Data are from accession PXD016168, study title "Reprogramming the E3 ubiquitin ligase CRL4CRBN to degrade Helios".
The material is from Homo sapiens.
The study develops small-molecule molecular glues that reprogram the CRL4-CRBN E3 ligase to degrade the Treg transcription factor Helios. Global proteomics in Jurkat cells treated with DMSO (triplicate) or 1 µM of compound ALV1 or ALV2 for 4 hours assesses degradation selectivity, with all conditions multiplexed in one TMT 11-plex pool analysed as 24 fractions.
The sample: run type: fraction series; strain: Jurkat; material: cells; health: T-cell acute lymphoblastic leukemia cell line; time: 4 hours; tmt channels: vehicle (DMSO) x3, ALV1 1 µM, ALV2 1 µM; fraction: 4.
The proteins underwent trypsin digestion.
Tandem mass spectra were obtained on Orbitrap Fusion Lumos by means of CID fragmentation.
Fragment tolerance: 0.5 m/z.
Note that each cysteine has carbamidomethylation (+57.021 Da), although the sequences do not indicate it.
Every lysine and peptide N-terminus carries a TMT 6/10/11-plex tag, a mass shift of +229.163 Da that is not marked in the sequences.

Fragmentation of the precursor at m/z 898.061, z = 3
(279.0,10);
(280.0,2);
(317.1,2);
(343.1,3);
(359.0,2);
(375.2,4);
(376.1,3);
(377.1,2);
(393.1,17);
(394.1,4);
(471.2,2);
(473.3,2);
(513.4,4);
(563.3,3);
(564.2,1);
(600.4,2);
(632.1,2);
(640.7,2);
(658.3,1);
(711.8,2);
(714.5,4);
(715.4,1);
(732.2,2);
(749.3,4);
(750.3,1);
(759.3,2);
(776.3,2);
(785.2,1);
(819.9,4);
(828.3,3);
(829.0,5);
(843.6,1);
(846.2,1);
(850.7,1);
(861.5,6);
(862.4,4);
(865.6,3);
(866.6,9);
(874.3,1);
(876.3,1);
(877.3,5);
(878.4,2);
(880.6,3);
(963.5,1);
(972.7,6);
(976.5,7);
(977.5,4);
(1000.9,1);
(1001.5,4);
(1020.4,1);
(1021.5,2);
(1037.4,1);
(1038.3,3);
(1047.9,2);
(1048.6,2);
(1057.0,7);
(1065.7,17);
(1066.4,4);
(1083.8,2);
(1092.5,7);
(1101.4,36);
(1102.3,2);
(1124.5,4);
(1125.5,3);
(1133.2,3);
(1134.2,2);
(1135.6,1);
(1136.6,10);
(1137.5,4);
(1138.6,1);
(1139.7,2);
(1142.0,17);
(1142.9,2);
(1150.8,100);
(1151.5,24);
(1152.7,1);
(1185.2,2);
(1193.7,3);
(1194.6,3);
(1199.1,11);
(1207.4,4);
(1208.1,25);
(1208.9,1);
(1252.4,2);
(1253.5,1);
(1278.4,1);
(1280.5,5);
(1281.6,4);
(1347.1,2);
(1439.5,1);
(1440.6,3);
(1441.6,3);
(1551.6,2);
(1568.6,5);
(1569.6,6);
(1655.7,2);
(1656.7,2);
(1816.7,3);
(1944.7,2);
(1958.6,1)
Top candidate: IGLSNFDCGSCQSCQGEAVNPY (secure)
Modified residues: only the fixed ones; Calculated monoisotopic mass: 2691.1566 Da; Backbone bonds with an ion: 18 of 21; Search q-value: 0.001; Taxon: Homo sapiens; Neutral mass: 2691.161 Da; Order taken from the database: G2-L3, G16-E17, P21-Y22
Fragment assignments:
| m/z | ion |
|---|---|
| 279.0 | y2 |
| 393.1 | y3 |
| 563.3 | y5 |
| 749.3 | y7 |
| 877.3 | y8 |
| 1124.5 | y10 |
| 343.1 | b1 |
| 513.4 | b3 |
| 600.4 | b4 |
| 714.5 | b5 |
| 861.5 | b6 |
| 976.5 | b7 |
| 1136.6 | b8 |
| 1193.7 | b9 |
| 1280.5 | b10 |
| 1440.6 | b11 |
| 1568.6 | b12 |
| 1655.7 | b13 |
| 828.3 | b13++ |
| 1065.7 | b17++ |
| 1101.4 | b18++ |
| 1150.8 | b19++ |
| 1207.4 | b20++ |
| 375.2 | y3-H2O |
| 711.8 | b11-H2O++ |
| 394.1 | y3 13C |
| 564.2 | y5 13C |
| 715.4 | b5 13C |
| 750.3 | y7 13C |
| 862.4 | b6 13C |
| 878.4 | y8 13C |
| 977.5 | b7 13C |
| 1125.5 | y10 13C |
| 1137.5 | b8 13C |
| 1194.6 | b9 13C |
| 1281.6 | b10 13C |
| 1441.6 | b11 13C |
| 1569.6 | b12 13C |
| 1656.7 | b13 13C |